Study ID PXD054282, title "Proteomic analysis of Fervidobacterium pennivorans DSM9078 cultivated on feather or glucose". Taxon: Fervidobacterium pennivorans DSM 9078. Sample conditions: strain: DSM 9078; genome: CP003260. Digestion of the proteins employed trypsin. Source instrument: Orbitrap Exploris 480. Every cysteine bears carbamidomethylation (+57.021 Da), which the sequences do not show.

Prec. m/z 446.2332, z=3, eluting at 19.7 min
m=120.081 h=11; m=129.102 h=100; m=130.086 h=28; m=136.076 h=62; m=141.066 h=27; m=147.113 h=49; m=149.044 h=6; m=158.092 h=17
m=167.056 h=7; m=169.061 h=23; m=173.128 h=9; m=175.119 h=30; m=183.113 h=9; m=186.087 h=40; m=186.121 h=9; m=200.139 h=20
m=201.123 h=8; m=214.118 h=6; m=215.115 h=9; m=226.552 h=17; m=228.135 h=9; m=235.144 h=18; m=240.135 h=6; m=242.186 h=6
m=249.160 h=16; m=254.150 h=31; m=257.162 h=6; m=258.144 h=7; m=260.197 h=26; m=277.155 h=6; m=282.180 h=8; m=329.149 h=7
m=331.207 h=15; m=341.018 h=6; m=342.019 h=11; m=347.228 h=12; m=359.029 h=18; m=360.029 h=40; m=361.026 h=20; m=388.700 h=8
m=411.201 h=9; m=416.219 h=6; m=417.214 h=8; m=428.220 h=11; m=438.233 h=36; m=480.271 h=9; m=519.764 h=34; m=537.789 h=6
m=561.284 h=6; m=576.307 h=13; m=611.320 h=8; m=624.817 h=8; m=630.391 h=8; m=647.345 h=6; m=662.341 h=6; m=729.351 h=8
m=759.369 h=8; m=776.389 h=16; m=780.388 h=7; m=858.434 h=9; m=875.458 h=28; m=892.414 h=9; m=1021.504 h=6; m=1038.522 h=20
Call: ANIYVERESQK (0.99)
Chemical formula: C57H93N17O20; Error: -0.4 ppm; Matched intensity: 50%; Bonds covered: 6 of 10; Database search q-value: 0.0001; Protein: GTPase Era (era, H9UA40); Stretches of unproven order: A1-N2, R7-Q10
Fragment assignments: 129.102 is y1-H2O, 130.086 is y1-NH3, 136.076 is imm. Y, 147.113 is y1, 158.092 is a2, 169.061 is b2-NH3, 186.087 is b2, 257.162 is y2-H2O, 258.144 is y2-NH3, 388.700 is y6++, 438.233 is y7++, 519.764 is y8++, 576.307 is y9++, 624.817 is y10-NH3++, 647.345 is y5, 759.369 is y6-NH3, 776.389 is y6, 858.434 is y7-NH3, 875.458 is y7, 1021.504 is y8-NH3, 1038.522 is y8